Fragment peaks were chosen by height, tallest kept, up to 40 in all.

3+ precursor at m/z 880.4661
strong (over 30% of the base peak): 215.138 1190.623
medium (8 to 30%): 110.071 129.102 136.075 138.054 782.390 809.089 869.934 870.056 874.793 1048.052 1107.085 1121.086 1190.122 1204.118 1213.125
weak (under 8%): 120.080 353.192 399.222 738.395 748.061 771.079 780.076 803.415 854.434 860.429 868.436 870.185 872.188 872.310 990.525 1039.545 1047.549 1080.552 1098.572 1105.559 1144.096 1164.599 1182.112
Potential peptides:
1. KSHKWDRELISERWKNFPSPV: probable, 90%
PTMs: none
Formula: C121H183N35O32
Intensity explained: 46%
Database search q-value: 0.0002
From protein: Hemopexin (HPX, P02790)
Protein positions: 77-97
Species: Homo sapiens
Precursor neutral mass: 2638.376 Da
Interpreted peaks: {"110.071": "imm(H)", "120.080": "imm(F)", "215.138": "y2", "353.192": "b3", "399.222": "y4", "782.390": "b6", "874.793": "precursor-NH3+++", "990.525": "b15++", "1047.549": "b16++", "1048.052": "b16++ 13C", "1121.086": "b17++", "1144.096": "y18++", "1204.118": "b19-H2O++", "1213.125": "b19++"}

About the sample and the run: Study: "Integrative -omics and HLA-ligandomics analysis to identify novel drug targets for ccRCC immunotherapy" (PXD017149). Sampled organism(s): Homo sapiens. These peptides were analyzed without prior protease digestion. Instrument and fragmentation method: LTQ Orbitrap, HCD.